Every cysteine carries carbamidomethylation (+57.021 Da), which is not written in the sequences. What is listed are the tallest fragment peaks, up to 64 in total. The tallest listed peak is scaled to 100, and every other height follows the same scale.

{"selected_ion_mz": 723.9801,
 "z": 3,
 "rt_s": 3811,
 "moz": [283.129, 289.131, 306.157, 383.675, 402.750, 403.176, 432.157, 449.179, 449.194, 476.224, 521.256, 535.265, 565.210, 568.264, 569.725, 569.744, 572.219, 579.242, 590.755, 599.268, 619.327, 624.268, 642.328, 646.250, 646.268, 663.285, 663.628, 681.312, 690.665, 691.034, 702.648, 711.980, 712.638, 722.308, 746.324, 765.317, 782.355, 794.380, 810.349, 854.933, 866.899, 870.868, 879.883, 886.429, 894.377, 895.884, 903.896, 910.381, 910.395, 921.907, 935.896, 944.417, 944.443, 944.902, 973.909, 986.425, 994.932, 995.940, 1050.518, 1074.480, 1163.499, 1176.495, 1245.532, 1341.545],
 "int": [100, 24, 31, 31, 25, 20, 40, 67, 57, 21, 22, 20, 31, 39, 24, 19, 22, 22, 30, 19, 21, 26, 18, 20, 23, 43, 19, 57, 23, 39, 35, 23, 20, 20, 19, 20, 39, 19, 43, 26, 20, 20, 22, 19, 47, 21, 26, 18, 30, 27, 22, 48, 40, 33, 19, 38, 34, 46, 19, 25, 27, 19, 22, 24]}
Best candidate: WFDVDFPSPGPHGGDFETY, probability 90%
Modified residues: none; Calculated monoisotopic mass: 2168.9116 Da; Neutral mass: 2168.918 Da
Marked peaks: 283.129 [y2], 449.179 [b3], 944.417 [b17++], 810.349 [b6], 663.285 [b5], 782.355 [a6], 994.932 [b18++], 306.157 [a2], 1245.532 [y12-H2O], 879.883 [b16++], 870.868 [b16-H2O++], 1176.495 [y11]

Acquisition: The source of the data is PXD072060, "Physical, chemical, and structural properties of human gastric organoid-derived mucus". Species in the dataset: Homo sapiens and Sus scrofa domesticus. The protease used was trypsin. Data were collected on Bruker Daltonics timsTOF series.